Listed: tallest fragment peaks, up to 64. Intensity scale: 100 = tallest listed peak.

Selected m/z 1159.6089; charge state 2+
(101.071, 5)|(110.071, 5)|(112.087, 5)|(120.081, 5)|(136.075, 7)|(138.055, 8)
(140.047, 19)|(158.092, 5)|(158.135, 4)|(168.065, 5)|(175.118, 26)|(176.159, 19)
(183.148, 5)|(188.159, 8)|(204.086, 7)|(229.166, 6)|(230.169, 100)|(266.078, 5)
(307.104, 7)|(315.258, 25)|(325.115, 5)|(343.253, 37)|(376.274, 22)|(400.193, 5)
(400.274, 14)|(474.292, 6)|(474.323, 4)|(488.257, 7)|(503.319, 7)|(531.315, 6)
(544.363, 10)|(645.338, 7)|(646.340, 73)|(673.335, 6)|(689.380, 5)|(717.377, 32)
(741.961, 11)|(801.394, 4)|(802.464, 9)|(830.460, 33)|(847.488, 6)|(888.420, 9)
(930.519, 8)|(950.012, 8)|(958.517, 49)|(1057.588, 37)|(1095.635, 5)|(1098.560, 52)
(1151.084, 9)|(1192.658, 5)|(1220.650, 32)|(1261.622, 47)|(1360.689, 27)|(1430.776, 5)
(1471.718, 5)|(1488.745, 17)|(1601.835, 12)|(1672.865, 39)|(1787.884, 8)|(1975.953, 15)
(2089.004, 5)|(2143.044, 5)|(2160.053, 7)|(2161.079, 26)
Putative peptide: [+229.1629]-IGMDALQVYPISQANANQR [0.99]
Modifications: a TMT 6/10/11-plex tag on the N-terminus; Molecular formula: C97[13C]4H165N28[15N]O31S; Calculated mass: 2317.2052 Da; Intensity explained: 77%; Cleavages seen: 14 of 18; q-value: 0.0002; Protein match: RNA helicase (NEMVEDRAFT_v1g213912, A7SKZ8); Organism: Nematostella vectensis; Order not shown by the fragments: P10-I11, A14-N15, A16-Q18
Ion assignments: 101.071 is immonium Q; 112.087 is immonium R-NH3; 136.075 is immonium Y; 158.092 is y1-NH3; 175.118 is y1; 230.169 is intact tag; 315.258 is a1; 343.253 is b1; 400.193 is y3-NH3; 400.274 is b2; 488.257 is y4; 503.319 is a3; 531.315 is b3; 646.340 is b4; 673.335 is y6; 689.380 is a5; 717.377 is b5; 801.394 is y7; 802.464 is a6; 830.460 is b6; 888.420 is y8; 930.519 is a7; 958.517 is b7; 1057.588 is b8; 1098.560 is y10; 1151.084 is parent-NH3 2+; 1192.658 is a9; 1220.650 is b9; 1261.622 is y11; 1360.689 is y12; 1430.776 is b11; 1471.718 is y13-NH3; 1488.745 is y13; 1601.835 is y14; 1672.865 is y15; 1787.884 is y16; 1975.953 is y18

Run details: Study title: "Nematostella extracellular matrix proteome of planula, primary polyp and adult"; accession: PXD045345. The sample comes from Nematostella vectensis. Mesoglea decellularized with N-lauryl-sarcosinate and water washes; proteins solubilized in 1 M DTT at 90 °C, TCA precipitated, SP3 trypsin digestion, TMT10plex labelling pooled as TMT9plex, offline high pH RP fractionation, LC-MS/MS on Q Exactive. Conditions of this sample: material: decellularized mesoglea (extracellular matrix). Digestion protease: trypsin. Acquisition instrument: Q Exactive.